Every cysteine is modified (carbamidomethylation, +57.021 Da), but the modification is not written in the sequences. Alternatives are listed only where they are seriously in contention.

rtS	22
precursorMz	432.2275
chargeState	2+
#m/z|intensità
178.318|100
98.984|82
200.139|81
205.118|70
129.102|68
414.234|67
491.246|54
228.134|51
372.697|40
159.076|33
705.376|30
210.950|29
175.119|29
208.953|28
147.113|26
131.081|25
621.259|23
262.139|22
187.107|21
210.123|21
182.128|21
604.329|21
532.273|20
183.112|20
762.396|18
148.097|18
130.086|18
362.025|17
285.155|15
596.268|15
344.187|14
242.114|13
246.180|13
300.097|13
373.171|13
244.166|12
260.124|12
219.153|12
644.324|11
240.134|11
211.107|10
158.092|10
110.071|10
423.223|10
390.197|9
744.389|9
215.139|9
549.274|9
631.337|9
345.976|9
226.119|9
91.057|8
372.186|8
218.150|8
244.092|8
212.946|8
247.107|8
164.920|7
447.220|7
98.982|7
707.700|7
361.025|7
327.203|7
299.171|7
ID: TGTLTQDK
Assignment confidence: confident, 99%
Modified residues: none
Elemental formula: C35H62N10O15
Calculated mass: 862.4396 Da
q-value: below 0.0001
Precursor neutral mass: 862.440 Da
Interpreted peaks: [(147.113, "y1"), (262.139, "y2"), (390.197, "y3"), (491.246, "y4"), (604.329, "y5"), (705.376, "y6"), (762.396, "y7"), (159.076, "b2"), (260.124, "b3"), (129.102, "y1-H2O"), (130.086, "y1-NH3"), (372.186, "y3-H2O"), (373.171, "y3-NH3"), (344.187, "y6-H2O++"), (744.389, "y7-H2O"), (372.697, "y7-H2O++"), (242.114, "b3-H2O"), (131.081, "a2"), (423.223, "parent-H2O++")]

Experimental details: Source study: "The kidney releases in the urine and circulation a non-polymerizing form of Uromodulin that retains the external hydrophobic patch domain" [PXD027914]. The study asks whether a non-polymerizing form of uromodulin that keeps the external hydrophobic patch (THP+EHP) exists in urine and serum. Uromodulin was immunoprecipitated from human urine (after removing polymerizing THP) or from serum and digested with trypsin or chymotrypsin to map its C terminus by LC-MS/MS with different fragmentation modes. Sample conditions: organism: Homo sapiens; method: Orbitrap Fusion Lumos, trypsin digest, EThcD. For digestion, trypsin was used. Frag. method: HCD.